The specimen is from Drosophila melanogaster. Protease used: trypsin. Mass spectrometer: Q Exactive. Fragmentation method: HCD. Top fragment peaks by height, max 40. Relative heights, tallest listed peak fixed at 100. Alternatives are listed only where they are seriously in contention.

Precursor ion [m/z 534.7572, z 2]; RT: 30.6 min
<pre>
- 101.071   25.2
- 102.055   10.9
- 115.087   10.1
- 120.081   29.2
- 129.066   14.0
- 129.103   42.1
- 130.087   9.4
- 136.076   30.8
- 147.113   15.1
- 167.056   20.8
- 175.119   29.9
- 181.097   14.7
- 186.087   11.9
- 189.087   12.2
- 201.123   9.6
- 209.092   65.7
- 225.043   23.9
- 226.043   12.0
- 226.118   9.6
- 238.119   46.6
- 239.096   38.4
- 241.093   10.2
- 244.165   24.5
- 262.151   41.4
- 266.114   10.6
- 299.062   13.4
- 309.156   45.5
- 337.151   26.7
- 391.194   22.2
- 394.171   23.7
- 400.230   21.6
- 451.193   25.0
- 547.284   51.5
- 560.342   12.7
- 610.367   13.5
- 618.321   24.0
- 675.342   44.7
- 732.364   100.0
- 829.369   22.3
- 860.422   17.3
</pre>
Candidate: [-17.0265]-QPGAGGAGVESR
Confidence in the match: confident, 99%
Formula: C43H69N15O17
Error: +0.2 ppm
Explained intensity: 64%
Backbone bonds with an ion: 9 of 11
From protein: La-related protein 1 (larp, Q9VAW5)
Location: 579-590
Protein's organism: Drosophila melanogaster
Neutral mass: 1067.500 Da
Peak assignments:
mz,ion
101.071,imm. Q
102.055,imm. E
129.066,int(GA)
175.119,y1
181.097,a2
186.087,int(GAG)
209.092,b2
226.118,int(PGA)
238.119,a3
262.151,y2
266.114,b3
309.156,a4
337.151,b4
391.194,y3
394.171,b5
451.193,b6
547.284,y5
618.321,y6
675.342,y7
732.364,y8
860.422,y10